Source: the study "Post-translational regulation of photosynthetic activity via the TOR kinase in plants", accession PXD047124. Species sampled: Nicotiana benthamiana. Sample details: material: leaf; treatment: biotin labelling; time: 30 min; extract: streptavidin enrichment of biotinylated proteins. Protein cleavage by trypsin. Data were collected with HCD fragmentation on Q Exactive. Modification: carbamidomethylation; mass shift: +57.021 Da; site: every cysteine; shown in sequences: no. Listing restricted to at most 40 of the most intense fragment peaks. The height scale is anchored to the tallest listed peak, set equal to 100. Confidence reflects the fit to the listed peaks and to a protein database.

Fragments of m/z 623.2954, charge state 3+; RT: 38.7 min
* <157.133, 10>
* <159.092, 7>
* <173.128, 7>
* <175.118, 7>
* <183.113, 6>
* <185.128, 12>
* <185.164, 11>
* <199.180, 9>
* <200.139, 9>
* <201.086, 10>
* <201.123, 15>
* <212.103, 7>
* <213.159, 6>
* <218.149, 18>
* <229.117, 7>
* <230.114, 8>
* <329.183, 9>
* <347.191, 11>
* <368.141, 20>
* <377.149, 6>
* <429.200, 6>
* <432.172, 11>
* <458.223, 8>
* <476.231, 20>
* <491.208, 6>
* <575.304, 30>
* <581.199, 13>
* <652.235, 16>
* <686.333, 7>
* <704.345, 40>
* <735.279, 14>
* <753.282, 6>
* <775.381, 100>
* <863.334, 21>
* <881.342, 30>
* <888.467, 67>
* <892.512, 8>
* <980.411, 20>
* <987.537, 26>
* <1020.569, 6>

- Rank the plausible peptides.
  FGCTDATQVLAEVEEAK
Assignment confidence: 99%

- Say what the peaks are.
  y7 (775.381) | y8 (888.467) | y6 (704.345) | y5 (575.304) | b8 (881.342) | y9 (987.537) | b8-H2O (863.334) | y4 (476.231) | b9 (980.411) | y2 (218.149) | b6 (652.235) | y2-NH3 (201.123) | b7-H2O (735.279) | b5 (581.199) | internal-LA (185.128) | internal-VL-CO (185.164) | y3 (347.191) | internal-AE (201.086) | internal-LA-CO (157.133) | y2-H2O (200.139) | y3-H2O (329.183) | internal-TQ (230.114) | y4-H2O (458.223) | y6-H2O (686.333) | internal-TQ-H2O (212.103) | internal-EV (229.117) | b7 (753.282) | internal-VL (213.159)

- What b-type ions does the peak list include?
  b5, b6, b7, b8 and b9.

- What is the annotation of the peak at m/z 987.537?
  For m/z 987.537, the assignment is y9: the last 9 residues (VLAEVEEAK), charge 1+.

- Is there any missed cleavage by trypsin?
  Zero missed sites.

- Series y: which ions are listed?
  y2, y3, y4, y5, y6, y7, y8 and y9.